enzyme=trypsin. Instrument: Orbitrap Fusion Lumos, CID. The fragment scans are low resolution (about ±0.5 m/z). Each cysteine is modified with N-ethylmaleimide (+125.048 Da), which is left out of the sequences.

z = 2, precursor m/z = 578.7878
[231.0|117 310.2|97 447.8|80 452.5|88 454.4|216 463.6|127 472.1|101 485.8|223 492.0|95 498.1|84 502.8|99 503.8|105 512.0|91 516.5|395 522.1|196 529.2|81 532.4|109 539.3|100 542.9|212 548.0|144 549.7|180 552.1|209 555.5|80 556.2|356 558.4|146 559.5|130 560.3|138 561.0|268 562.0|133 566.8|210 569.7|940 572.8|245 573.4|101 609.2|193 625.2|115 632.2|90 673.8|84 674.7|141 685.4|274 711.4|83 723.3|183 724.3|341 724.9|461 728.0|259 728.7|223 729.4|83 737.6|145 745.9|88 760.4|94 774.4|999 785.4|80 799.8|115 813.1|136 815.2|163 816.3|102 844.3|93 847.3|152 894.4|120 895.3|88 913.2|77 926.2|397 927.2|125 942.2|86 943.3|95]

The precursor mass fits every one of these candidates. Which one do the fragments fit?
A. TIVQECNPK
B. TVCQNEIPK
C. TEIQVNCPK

Answer: C

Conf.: probable
Interpreted peaks:
b2 +TE: 231.0
b7: 913.2
y3 or b4: 472.1
y5 or b6: 685.4
prec-H2O²⁺: 569.7